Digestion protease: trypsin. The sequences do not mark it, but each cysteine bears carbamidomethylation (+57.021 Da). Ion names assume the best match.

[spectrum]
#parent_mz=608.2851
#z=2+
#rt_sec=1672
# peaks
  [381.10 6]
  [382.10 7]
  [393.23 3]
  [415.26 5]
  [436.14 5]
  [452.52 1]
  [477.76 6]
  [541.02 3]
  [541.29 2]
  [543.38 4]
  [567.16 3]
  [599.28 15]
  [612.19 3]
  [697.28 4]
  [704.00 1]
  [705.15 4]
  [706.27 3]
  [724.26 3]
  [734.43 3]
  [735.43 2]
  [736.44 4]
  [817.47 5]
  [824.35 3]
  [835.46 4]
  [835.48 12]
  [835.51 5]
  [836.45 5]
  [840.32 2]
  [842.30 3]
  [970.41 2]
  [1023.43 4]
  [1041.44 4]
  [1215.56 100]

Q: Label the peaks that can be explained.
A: 393.23 (y(3)) | 734.43 (y(6)) | 835.46 (y(7)) | 381.10 (b(2)) | 724.26 (b(5)) | 970.41 (b(7)) | 1041.44 (b(8)) | 817.47 (y(7)-H2O) | 477.76 (y(8)-H2O 2+) | 706.27 (b(5)-H2O) | 1023.43 (b(8)-H2O) | 599.28 (precursor-H2O 2+) | 1215.56 (precursor)

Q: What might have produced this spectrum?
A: Y[Phospho]HTEIVFAR - almost certain, 98%

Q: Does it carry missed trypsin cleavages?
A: No missed cleavages.

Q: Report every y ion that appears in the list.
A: y3, y6 and y7.

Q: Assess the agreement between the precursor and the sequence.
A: With a calculated m/z of 608.2815, the error comes to +5.9 ppm.

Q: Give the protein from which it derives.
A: Sodium/potassium-transporting ATPase subunit alpha-1 (ATP1A1, P05023), residues 684 to 692.